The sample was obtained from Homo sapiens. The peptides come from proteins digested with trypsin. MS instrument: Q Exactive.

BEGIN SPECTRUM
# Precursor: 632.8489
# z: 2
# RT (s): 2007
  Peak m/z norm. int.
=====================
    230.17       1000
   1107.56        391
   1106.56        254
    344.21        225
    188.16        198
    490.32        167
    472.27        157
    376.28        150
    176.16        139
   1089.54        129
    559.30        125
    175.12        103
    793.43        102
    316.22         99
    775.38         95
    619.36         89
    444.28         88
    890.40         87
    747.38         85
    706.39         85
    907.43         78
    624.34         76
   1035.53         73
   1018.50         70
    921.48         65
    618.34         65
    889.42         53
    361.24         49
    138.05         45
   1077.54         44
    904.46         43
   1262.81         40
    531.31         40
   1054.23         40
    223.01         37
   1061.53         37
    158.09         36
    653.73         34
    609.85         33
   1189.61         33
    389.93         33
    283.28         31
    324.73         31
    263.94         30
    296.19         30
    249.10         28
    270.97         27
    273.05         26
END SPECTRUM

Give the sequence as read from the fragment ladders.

The precursor at m/z 632.8489, charge 2+, has a neutral mass of 1263.683 Da.

y ions: C-terminus first, starting mass water plus a proton (19.018):
y1 376.28: +357.26 = K(+229.16)
y2 490.32: +114.04 = N
y3 619.36: +129.04 = E
y4 706.39: +87.03 = S
y5 793.43: +87.04 = S
y6 921.48: +128.05 = Q
Intact peptide (MH+) less the final y ion: 343.21 = N with the terminal +229.16

b ions in order from the N-terminus, measured from a proton (1.007):
b1 344.21: +343.20 = N with the terminal +229.16
b2 472.27: +128.06 = Q
b3 559.30: +87.03 = S
b5 775.38: +216.08 = tentatively D + T, or E + S, order unknown
b6 889.42: +114.04 = N
From the last b ion up to MH+ less water: 357.26 = K(+229.16)

The peptide that matches is (+229.16)-NQSSENK(+229.16), with a calculated mass of 1263.682 Da.

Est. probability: 99%
Identified fragments: intact tag at 230.17; a1 at 316.22; b1 at 344.21; y1 at 376.28; a2 at 444.28; b2 at 472.27; y2 at 490.32; a3 at 531.31; b3 at 559.30; y3 at 619.36; parent-NH3++ at 624.34; y4 at 706.39; a5 at 747.38; b5 at 775.38; y5 at 793.43; b6 at 889.42; y6-NH3 at 904.46; y6 at 921.48